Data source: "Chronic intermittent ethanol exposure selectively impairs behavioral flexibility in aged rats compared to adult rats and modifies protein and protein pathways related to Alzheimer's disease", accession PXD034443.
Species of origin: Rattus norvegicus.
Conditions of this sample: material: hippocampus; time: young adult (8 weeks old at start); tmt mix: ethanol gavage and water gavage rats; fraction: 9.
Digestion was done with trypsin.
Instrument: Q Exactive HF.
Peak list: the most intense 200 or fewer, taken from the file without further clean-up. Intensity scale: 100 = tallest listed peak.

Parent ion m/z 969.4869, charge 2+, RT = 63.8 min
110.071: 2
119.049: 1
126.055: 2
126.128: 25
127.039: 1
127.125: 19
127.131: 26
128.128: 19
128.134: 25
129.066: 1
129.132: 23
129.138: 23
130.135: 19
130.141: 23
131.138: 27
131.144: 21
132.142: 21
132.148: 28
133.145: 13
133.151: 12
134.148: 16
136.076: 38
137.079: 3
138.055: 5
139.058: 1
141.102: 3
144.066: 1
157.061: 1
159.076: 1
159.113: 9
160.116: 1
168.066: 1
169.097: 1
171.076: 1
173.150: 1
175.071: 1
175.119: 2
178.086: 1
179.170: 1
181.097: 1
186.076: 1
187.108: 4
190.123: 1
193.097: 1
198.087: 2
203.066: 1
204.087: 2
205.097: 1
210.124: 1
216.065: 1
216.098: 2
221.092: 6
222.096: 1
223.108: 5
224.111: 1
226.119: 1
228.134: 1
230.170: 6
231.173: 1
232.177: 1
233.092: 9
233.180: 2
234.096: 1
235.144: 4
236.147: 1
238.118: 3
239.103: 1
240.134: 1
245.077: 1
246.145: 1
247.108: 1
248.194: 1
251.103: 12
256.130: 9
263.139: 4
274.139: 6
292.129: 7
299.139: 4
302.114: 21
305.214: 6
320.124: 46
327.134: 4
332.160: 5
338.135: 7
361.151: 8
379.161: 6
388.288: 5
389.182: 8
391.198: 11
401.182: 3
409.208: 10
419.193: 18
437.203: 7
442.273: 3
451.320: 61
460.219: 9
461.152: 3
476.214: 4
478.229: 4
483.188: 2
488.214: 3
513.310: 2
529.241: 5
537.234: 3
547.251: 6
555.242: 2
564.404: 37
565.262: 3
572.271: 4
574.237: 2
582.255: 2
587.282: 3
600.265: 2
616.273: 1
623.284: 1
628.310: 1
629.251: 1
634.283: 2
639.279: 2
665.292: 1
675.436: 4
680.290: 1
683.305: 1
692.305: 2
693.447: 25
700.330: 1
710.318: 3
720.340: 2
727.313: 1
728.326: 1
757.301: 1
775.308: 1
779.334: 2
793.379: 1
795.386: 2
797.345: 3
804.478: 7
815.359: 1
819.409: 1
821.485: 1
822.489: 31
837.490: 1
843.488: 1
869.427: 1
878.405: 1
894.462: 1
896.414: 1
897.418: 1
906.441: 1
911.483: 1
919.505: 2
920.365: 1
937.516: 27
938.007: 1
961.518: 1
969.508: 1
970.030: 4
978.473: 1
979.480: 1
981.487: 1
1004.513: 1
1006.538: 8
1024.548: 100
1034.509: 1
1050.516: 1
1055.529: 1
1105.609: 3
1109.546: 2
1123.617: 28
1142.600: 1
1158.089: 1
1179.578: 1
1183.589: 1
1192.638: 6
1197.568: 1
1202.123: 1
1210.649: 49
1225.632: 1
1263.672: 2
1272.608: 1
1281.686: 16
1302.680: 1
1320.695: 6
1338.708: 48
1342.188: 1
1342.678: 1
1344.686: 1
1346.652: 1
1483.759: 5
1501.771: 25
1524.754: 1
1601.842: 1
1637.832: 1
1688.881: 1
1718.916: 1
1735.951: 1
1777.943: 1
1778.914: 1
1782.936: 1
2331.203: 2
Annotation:
y1 +K(tmtpro) 451.320
y2 +L 564.404
y3 +E 693.447
y4 +E 822.489
y5 +D 937.516
y6 +S 1024.548
y7 +V 1123.617
y8 +S 1210.649
y9 +A 1281.686
y10 +G 1338.708
y11 +Y 1501.771
b2 +YS 251.103
b3 +S 338.135
b4 +V 437.203
b5 +Y 600.265
b7 +GA 728.326
b8 +S 815.359
y3-H2O 675.436
y4-H2O 804.478
y5-H2O 919.505
y6-H2O 1006.538
y7-H2O 1105.609
y8-H2O 1192.638
y9-H2O 1263.672
y10-H2O 1320.695
y11-H2O 1483.759
b2-H2O 233.092
b3-H2O 320.124
b4-H2O 419.193
b5-H2O 582.255
b6-H2O 639.279
b7-H2O 710.318
b8-H2O 797.345
b9-H2O 896.414
a2 223.108
a4 409.208
a5 572.271
a7 700.330
internal GA 129.066
internal SS-H2O 157.061
internal AS 159.076
internal SV-CO 159.113
internal SV-H2O 169.097
internal SS 175.071
internal SV 187.108
internal YG-CO 193.097
internal GAS-H2O 198.087
internal SD 203.066
internal GAS 216.098
internal YG 221.092
internal VY-CO 235.144
internal DE 245.077
internal SSV-H2O 256.130
internal VY 263.139
internal SSV 274.139
internal YGA 292.129
internal YGAS 379.161
internal VYGA 391.198
internal SDEE 461.152
imm Y 136.076
tag ion 305.214
tag reporter 126.128
tag reporter 127.125
tag reporter 127.131
tag reporter 128.128
tag reporter 128.134
tag reporter 129.132
tag reporter 129.138
tag reporter 130.135
tag reporter 130.141
tag reporter 131.138
tag reporter 131.144
tag reporter 132.142
tag reporter 132.148
tag reporter 133.145
tag reporter 133.151
tag reporter 134.148
imm Y isotope 137.079
internal SV-CO isotope 160.116
internal YG isotope 222.096
a2 isotope 224.111
b2-H2O isotope 234.096
internal VY-CO isotope 236.147
Interpretation: YSSVYGASVSDEELK(tmtpro)
Confidence: 99%
Modifications: a TMTpro tag on K15; Calculated monoisotopic mass: 1936.9590 Da; Error: +0.1 ppm; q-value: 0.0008; Observed mass: 1936.959 Da